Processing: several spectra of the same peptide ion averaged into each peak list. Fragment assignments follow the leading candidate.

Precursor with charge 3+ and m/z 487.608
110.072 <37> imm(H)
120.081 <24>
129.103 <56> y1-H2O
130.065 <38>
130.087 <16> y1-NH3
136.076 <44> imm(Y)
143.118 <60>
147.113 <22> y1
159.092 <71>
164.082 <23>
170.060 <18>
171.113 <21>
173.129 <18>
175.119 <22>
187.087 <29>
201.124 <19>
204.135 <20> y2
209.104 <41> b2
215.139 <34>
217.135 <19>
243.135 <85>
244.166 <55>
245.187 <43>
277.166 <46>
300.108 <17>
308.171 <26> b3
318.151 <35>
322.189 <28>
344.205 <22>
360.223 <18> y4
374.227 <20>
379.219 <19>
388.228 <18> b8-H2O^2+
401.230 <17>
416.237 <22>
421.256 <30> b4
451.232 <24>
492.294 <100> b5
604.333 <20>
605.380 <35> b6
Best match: HAVIALTSI[Dioxidation]YGVGK, probability 99%
Mods: dioxidation on I9 | Chemical formula: C66H109N17O20 | Theoretical neutral mass: 1459.8035 Da | Source protein: Small ribosomal subunit protein uS13 (rpsM, P0A7S9) | Residues: 14-27 | Taxon: Escherichia coli | Order taken from the database: H1-A2, T7-Y10, G11-V12

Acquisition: The sample originates from Escherichia coli. Fragmentation mode: HCD.